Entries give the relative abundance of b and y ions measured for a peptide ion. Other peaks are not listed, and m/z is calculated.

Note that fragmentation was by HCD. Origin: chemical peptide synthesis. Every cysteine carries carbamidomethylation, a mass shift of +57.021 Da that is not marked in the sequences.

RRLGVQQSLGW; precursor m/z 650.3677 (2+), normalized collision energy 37
205.097 ... 62 (y1+)
262.119 ... 100 (y2+)
291.695 ... 5 (b5++)
313.210 ... 9 (b2+)
355.725 ... 27 (b6++)
375.203 ... 7 (y3+)
419.754 ... 35 (b7++)
426.294 ... 3 (b3+)
462.235 ... 3 (y4+)
463.270 ... 85 (b8++)
483.315 ... 2 (b4+)
519.812 ... 27 (b9++)
548.323 ... 45 (b10++)
582.383 ... 10 (b5+)
590.293 ... 3 (y5+)
710.442 ... 13 (b6+)
718.352 ... 2 (y6+)
838.501 ... 8 (b7+)
925.533 ... 4 (b8+)
1038.617 ... 2 (b9+)
1095.638 ... 3 (b10+)
1143.627 ... 5 (y10+)

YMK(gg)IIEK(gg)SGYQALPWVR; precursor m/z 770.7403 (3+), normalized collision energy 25
175.119 ... 8 (y1+)
274.187 ... 1 (y2+)
279.163 ... 6 (y4++)
295.111 ... 7 (b2+)
435.253 ... 3 (y7++)
460.267 ... 3 (y3+)
516.785 ... 2 (y8++)
537.249 ... 29 (b3+)
557.319 ... 100 (y4+)
567.802 ... 2 (b7++)
611.318 ... 4 (b8++)
639.829 ... 5 (b9++)
650.333 ... 21 (b4+)
670.404 ... 29 (y5+)
709.881 ... 15 (y11++)
721.361 ... 10 (b10++)
741.441 ... 50 (y6+)
763.417 ... 17 (b5+)
774.402 ... 18 (y12++)
785.390 ... 10 (b11++)
820.909 ... 17 (b12++)
830.944 ... 22 (y13++)
869.499 ... 33 (y7+)
877.451 ... 20 (b13++)
887.486 ... 18 (y14++)
892.460 ... 13 (b6+)
1008.555 ... 28 (y15++)
1032.562 ... 8 (y8+)
1074.075 ... 3 (y16++)
1089.584 ... 16 (y9+)
1134.598 ... 6 (b7+)
1176.616 ... 16 (y10+)
1221.630 ... 3 (b8+)
1278.651 ... 4 (b9+)
1441.714 ... 2 (b10+)

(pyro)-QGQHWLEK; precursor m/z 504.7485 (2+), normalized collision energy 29
147.113 ... 100 (y1+)
169.061 ... 4 (b2+)
276.155 ... 54 (y2+)
297.119 ... 19 (b3+)
356.692 ... 33 (y5++)
367.174 ... 1 (b6++)
389.239 ... 42 (y3+)
420.722 ... 3 (y6++)
431.696 ... 2 (b7++)
434.178 ... 84 (b4+)
449.233 ... 3 (y7++)
575.319 ... 75 (y4+)
620.258 ... 70 (b5+)
712.378 ... 23 (y5+)
733.342 ... 63 (b6+)
862.384 ... 68 (b7+)

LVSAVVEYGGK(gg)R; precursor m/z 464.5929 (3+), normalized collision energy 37
175.119 ... 27 (y1+)
209.132 ... 4 (y2++)
213.160 ... 22 (b2+)
237.643 ... 10 (y3++)
300.192 ... 4 (b3+)
347.685 ... 5 (y5++)
371.229 ... 15 (b4+)
417.257 ... 8 (y2+)
470.297 ... 10 (b5+)
474.278 ... 22 (y3+)
531.300 ... 86 (y4+)
694.363 ... 100 (y5+)
823.406 ... 94 (y6+)
922.474 ... 64 (y7+)
1021.543 ... 10 (y8+)

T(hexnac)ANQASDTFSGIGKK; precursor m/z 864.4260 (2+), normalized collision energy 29
147.113 ... 10 (y1+)
275.208 ... 3 (y2+)
332.229 ... 33 (y3+)
502.335 ... 8 (y5+)
589.367 ... 16 (y6+)
619.822 ... 14 (y12++)
676.844 ... 100 (y13++)
712.362 ... 15 (y14++)
736.435 ... 10 (y7+)
837.483 ... 36 (y8+)
952.510 ... 21 (y9+)
1039.542 ... 76 (y10+)
1110.579 ... 68 (y11+)
1238.638 ... 17 (y12+)
1352.680 ... 12 (y13+)

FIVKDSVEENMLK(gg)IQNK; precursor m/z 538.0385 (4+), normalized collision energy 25
147.113 ... 10 (y1+)
261.156 ... 46 (y2+)
372.722 ... 16 (y5++)
389.214 ... 19 (y3+)
395.229 ... 4 (b7++)
429.264 ... 15 (y6++)
459.750 ... 4 (b8++)
502.298 ... 49 (y4+)
524.271 ... 13 (b9++)
551.805 ... 9 (y8++)
581.293 ... 26 (b10++)
597.309 ... 7 (y14+++)
616.327 ... 12 (y9++)
630.331 ... 100 (y15+++)
646.813 ... 7 (b11++)
668.026 ... 17 (y16+++)
668.347 ... 26 (b16+++)
680.848 ... 35 (y10++)
690.382 ... 18 (b6+)
730.382 ... 5 (y11++)
744.436 ... 57 (y5+)
789.451 ... 11 (b7+)
831.412 ... 16 (y13++)
857.520 ... 23 (y6+)
895.459 ... 7 (y14++)
918.493 ... 5 (b8+)
988.561 ... 5 (y7+)
1047.536 ... 8 (b9+)
1161.579 ... 9 (b10+)

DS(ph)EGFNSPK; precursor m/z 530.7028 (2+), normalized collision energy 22
147.113 ... 5 (y1+)
244.166 ... 26 (y2+)
283.033 ... 13 (b2+)
331.198 ... 23 (y3+)
389.690 ... 2 (y7++)
412.075 ... 5 (b3+)
445.241 ... 26 (y4+)
469.097 ... 3 (b4+)
592.309 ... 21 (y5+)
649.330 ... 100 (y6+)
730.208 ... 2 (b6+)
778.373 ... 24 (y7+)
817.240 ... 2 (b7+)

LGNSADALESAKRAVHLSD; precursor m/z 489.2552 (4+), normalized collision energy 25
134.045 ... 8 (y1+)
171.113 ... 25 (b2+)
221.077 ... 17 (y2+)
285.156 ... 7 (b3+)
334.161 ... 5 (y3+)
361.868 ... 2 (y10+++)
372.188 ... 9 (b4+)
399.217 ... 4 (y7++)
404.883 ... 5 (y11+++)
442.577 ... 14 (y12+++)
443.225 ... 4 (b5+)
463.264 ... 4 (y8++)
466.256 ... 17 (y13+++)
471.220 ... 5 (y4+)
498.783 ... 4 (y9++)
504.599 ... 12 (y14+++)
528.278 ... 11 (y15+++)
540.953 ... 8 (b16+++)
542.299 ... 32 (y10++)
557.288 ... 30 (y16+++)
558.252 ... 15 (b6+)
570.288 ... 4 (y5+)
578.648 ... 5 (b17+++)
595.303 ... 30 (y17+++)
606.820 ... 100 (y11++)
607.659 ... 2 (b18+++)
614.310 ... 52 (y18+++)
629.289 ... 14 (b7+)
663.362 ... 46 (y12++)
698.881 ... 32 (y13++)
742.373 ... 2 (b8+)
756.394 ... 67 (y14++)
791.913 ... 37 (y15++)
797.426 ... 2 (y7+)
810.926 ... 6 (b16++)
835.429 ... 43 (y16++)

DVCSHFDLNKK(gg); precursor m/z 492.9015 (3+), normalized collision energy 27
215.103 ... 12 (b2+)
261.156 ... 7 (y1+)
375.133 ... 2 (b3+)
389.251 ... 3 (y2+)
503.294 ... 4 (y3+)
508.270 ... 13 (y7++)
551.786 ... 13 (y8++)
616.378 ... 3 (y4+)
631.801 ... 100 (y9++)
681.335 ... 2 (y10++)
731.405 ... 4 (y5+)
861.320 ... 1 (b7+)
878.473 ... 4 (y6+)

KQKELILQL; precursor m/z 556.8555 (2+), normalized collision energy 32
132.102 ... 17 (y1+)
257.161 ... 9 (b2+)
260.160 ... 44 (y2+)
314.195 ... 4 (b5++)
370.737 ... 21 (b6++)
373.245 ... 13 (y3+)
385.256 ... 9 (b3+)
427.279 ... 17 (b7++)
486.329 ... 2 (y4+)
491.308 ... 20 (b8++)
514.298 ... 7 (b4+)
627.382 ... 42 (b5+)
740.466 ... 100 (b6+)
853.551 ... 74 (b7+)
856.550 ... 9 (y7+)
981.609 ... 10 (b8+)
984.609 ... 4 (y8+)

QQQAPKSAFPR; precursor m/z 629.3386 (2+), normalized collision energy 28
175.119 ... 13 (y1+)
257.124 ... 7 (b2+)
272.172 ... 45 (y2+)
385.183 ... 3 (b3+)
401.732 ... 1 (y7++)
419.240 ... 1 (y3+)
437.251 ... 12 (y8++)
456.220 ... 3 (b4+)
501.280 ... 100 (y9++)
542.283 ... 12 (b10++)
565.309 ... 38 (y10++)
577.309 ... 6 (y5+)
802.457 ... 33 (y7+)
873.494 ... 11 (y8+)
986.505 ... 29 (b9+)
1001.553 ... 48 (y9+)
1083.558 ... 1 (b10+)